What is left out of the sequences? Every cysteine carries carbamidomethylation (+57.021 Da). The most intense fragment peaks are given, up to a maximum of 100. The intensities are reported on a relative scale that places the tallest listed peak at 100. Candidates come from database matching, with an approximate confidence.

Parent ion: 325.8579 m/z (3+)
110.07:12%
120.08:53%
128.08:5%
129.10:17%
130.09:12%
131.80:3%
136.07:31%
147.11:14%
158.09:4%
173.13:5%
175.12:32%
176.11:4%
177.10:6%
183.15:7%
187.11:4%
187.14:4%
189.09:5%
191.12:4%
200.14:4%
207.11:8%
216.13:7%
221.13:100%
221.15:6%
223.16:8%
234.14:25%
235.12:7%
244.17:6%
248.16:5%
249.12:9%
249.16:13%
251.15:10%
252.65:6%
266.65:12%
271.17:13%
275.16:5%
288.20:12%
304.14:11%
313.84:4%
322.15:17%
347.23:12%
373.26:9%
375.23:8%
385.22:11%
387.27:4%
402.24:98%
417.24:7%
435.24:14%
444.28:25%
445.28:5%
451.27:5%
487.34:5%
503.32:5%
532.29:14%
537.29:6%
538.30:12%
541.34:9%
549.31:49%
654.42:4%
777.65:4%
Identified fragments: 110.07 -> imm(H), 129.10 -> y1-H2O, 130.09 -> y1-NH3, 147.11 -> y1, 216.13 -> y2-H2O, 234.14 -> y2, 266.65 -> b5²⁺, 271.17 -> y5²⁺, 304.14 -> b3-H2O, 322.15 -> b3, 347.23 -> y3, 435.24 -> b4, 444.28 -> y4, 532.29 -> b5, 541.34 -> y5, 654.42 -> y6
Possible identities:
1) SPHLPPLSK [0.99]
Calculated mass: 974.5549 Da
Cleavages seen: 6 of 8
Protein match: OCIA domain containing 2 (Ociad2, G3IEB3)
Position in protein: 13-21
Protein's organism: Cricetulus griseus

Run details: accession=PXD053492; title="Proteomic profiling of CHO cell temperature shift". The sample originates from Cricetulus griseus. Sample conditions: strain: CHO-K1 (monoclonal antibody producing); material: cells; medium: SFM-II; treatment: 37 °C (no shift). Proteolysis was carried out with trypsin. Note that the data were acquired on Orbitrap Eclipse with HCD fragmentation.